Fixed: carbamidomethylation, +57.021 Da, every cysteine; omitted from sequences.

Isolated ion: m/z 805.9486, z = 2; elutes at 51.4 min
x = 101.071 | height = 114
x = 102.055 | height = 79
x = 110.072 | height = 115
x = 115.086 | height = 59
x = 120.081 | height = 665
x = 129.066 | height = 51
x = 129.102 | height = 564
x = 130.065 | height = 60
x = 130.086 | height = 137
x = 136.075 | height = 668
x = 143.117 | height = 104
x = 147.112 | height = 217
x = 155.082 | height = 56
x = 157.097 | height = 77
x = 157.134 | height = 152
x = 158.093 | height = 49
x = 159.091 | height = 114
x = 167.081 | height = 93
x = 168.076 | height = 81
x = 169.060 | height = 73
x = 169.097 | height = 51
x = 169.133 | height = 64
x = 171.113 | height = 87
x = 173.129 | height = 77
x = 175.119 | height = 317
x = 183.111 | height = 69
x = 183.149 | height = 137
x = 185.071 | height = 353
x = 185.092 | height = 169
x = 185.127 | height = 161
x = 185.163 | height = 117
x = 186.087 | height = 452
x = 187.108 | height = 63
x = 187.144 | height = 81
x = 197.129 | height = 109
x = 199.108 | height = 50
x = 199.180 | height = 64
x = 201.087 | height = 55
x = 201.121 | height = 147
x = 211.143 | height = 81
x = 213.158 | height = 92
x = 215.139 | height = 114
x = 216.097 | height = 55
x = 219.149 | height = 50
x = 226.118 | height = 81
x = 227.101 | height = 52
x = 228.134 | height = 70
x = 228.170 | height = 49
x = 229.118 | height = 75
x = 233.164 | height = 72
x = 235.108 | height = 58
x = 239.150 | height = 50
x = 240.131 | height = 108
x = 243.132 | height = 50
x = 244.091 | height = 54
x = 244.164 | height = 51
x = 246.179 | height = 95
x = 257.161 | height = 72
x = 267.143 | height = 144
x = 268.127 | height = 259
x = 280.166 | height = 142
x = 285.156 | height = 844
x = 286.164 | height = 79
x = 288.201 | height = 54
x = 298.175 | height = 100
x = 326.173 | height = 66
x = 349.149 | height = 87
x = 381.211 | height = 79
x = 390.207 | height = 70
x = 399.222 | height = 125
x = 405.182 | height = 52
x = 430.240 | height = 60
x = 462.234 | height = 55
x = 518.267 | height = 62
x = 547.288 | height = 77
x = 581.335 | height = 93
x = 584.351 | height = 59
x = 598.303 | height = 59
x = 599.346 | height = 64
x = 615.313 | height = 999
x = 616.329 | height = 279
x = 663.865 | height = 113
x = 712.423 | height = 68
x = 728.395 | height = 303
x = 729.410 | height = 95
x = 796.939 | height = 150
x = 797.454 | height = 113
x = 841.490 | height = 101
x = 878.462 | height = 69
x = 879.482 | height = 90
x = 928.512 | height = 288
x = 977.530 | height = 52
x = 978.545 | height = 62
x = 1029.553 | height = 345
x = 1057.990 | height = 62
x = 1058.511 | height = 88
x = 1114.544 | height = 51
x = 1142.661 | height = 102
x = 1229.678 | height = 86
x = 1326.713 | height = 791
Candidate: QGVPSLTSLLPGAGASR - 0.99
Modifications: none
Chemical formula: C69H119N21O23
Mass error: +2.4 ppm
Explained intensity: 58%
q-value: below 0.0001
Order not shown by the fragments: Q1-G2, G12-A13, G14-S16
Peak annotations: y7 (615.313) | b3 (285.156) | y14 (1326.713) | internal GV-CO (129.102) | b2 (186.087) | y11 (1029.553) | y1 (175.119) | y8 (728.395) | y10 (928.512) | b3-NH3 (268.127) | internal PS (185.092) | prec-H2O^2 (796.939) | internal SL (201.121) | b3-H2O (267.143) | internal PSL-H2O (280.166) | internal LP-CO (183.149) | internal PSLT (399.222) | internal LT (215.139) | a1 (101.071) | y14^2 (663.865) | internal VP (197.129) | y12 (1142.661) | y9 (841.490) | internal PSL (298.175) | internal PS-H2O (167.081) | y13 (1229.678) | b2-H2O (168.076) | internal PGA (226.118) | internal LP (211.143) | internal LT-CO (187.144) | internal SL-CO (173.129) | internal GV (157.097) | b2-NH3 (169.060) | a3 (257.161) | y4 (390.207) | internal SL-H2O (183.111) | internal VP-CO (169.133) | b10-H2O (978.545) | y6 (518.267) | y7-NH3 (598.303) | internal PG (155.082) | internal GAS (216.097) | internal GA (129.066) | a2 (158.093)

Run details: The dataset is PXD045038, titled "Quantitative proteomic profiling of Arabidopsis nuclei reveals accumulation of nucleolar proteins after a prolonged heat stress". The biological source of the sample is Arabidopsis thaliana. Conditions of this sample: strain: Col-0; material: seedling nuclei; time: 15-day-old seedlings; medium: MS medium with 1% sucrose; extract: nuclear protein extract. Digestion protease: trypsin. Acquired on Q Exactive Plus.